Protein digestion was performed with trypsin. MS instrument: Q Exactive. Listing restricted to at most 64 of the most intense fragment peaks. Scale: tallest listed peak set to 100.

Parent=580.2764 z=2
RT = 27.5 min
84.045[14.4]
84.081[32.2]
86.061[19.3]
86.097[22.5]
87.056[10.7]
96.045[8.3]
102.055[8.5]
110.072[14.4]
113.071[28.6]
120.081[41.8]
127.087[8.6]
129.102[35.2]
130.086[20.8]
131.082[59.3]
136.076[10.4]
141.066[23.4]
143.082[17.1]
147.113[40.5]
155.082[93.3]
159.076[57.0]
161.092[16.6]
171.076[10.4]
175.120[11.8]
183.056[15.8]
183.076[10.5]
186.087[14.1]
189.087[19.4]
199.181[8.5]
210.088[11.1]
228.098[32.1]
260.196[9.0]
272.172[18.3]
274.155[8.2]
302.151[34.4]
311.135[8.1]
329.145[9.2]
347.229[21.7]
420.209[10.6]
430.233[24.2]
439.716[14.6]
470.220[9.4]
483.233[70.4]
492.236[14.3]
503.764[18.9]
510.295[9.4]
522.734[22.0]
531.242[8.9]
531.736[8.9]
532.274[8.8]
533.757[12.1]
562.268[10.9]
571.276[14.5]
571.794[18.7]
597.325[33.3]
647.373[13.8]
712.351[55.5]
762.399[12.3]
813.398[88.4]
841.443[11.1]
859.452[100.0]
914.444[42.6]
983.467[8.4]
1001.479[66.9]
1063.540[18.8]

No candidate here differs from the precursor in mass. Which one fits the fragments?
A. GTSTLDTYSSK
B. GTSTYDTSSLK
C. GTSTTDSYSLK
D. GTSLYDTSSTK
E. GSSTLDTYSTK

Answer: C
Count of matched b and y ions: 5 for A, 7 for B, 10 for C, 4 for D and 1 for E.

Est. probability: 99%
Peak annotations:
813.398: y7
1001.479: y9
131.082: a2
159.076: b2
712.351: y6
914.444: y8
147.113: y1
129.102: y1-H2O
597.325: y5
84.081: immonium K-NH3
228.098: b3-H2O
141.066: b2-H2O
86.097: immonium L/I
347.229: y3
130.086: y1-NH3
189.087: int(TS)
161.092: int(TS-CO)
571.276: prec-H2O²⁺
492.236: y9-H2O²⁺
136.076: immonium Y
171.076: int(TS-H2O)
510.295: y4
329.145: b4-H2O
260.196: y2
983.467: y9-H2O